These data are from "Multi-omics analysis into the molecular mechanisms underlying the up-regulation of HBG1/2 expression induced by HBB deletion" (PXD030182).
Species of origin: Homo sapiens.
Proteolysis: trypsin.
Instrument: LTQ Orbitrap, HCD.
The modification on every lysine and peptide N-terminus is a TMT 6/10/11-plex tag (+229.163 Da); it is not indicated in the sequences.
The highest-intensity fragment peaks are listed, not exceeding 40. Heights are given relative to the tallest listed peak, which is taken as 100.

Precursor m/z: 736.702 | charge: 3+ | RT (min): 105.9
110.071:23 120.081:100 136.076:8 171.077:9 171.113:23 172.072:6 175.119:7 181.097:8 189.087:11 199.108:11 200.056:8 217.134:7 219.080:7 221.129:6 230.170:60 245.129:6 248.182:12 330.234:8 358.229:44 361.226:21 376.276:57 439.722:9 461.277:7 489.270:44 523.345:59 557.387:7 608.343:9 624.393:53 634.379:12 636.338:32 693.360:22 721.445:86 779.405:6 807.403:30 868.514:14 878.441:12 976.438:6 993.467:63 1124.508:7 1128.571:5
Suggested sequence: QMFGNADMN(+0.98)TFPTFK
Match confidence: highly likely
Lower-ranked matches: QMFGNADMNTFPTFK at M+1 (less likely)
The extra dalton could be deamidation or an isotope peak.
Molecular formula: C94[13C]8H152N20[15N]2O28S2 | Organism: Homo sapiens | Precursor neutral mass: 2207.084 Da
Peaks accounted for (first sequence): [(376.276, "y(1)+"), (523.345, "y(2)+"), (624.393, "y(3)+"), (721.445, "y(4)+"), (361.226, "y(4)++"), (868.514, "y(5)+"), (358.229, "b(1)+"), (489.270, "b(2)+"), (636.338, "b(3)+"), (693.360, "b(4)+"), (807.403, "b(5)+"), (878.441, "b(6)+"), (993.467, "b(7)+"), (1124.508, "b(8)+"), (976.438, "b(7)-NH3+"), (330.234, "a(1)+"), (461.277, "a(2)+"), (608.343, "a(3)+"), (779.405, "a(5)+"), (171.113, "int. PT-CO"), (172.072, "int. GN"), (181.097, "int. PT-H2O"), (199.108, "int. PT"), (217.134, "int. FP-CO"), (245.129, "int. FP"), (120.081, "immonium F"), (230.170, "tag ion")]